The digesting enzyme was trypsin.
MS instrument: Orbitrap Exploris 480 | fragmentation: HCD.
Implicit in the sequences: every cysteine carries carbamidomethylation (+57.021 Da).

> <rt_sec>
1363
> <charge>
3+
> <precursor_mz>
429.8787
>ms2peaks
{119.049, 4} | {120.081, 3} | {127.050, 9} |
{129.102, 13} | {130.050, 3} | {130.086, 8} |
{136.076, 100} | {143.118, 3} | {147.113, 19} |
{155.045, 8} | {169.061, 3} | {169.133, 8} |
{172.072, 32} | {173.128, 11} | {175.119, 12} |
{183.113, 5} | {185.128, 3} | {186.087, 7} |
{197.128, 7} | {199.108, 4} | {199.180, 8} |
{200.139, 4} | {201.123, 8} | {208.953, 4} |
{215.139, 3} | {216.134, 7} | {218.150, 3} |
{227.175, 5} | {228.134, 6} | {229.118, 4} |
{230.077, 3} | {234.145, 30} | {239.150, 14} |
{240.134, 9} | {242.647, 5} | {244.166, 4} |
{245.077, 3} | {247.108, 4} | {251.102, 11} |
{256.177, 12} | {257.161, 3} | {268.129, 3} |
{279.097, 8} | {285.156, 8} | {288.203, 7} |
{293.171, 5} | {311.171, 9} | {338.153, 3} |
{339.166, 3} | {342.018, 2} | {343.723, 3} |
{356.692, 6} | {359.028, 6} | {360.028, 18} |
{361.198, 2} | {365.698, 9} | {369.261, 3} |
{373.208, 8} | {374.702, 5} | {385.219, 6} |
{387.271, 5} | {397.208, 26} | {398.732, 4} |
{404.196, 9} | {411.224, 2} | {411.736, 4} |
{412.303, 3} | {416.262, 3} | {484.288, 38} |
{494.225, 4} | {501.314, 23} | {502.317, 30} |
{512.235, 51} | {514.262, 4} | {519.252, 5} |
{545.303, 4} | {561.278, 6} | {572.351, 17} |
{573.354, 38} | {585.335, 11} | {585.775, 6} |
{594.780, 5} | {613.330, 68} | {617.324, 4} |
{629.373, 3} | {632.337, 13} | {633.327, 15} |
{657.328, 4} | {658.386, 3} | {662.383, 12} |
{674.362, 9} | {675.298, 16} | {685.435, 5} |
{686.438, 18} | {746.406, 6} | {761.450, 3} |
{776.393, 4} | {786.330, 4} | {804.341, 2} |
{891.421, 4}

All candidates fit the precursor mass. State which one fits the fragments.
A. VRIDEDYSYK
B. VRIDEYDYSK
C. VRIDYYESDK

B, that is, VRIDEYDYSK.

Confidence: firm
Ions assigned:
b2-NH3^2	120.081
y1-H2O	129.102
y1-NH3	130.086
imm(Y)	136.076
y1	147.113
y3^2	199.108
internal ID-CO	201.123
y2-H2O	216.134
internal ID	229.118
y2	234.145
b2-NH3	239.150
b4^2	242.647
internal DE	245.077
internal YS	251.102
b2	256.177
internal YD	279.097
y5^2	338.153
b3	369.261
internal RID	385.219
y3	397.208
b4	484.288
y4-H2O	494.225
y4	512.235
internal RIDE	514.262
a5	585.335
y9-H2O^2	585.775
y9^2	594.780
b5	613.330
y5	675.298
b6	776.393
y6-H2O	786.330
y6	804.341
b7	891.421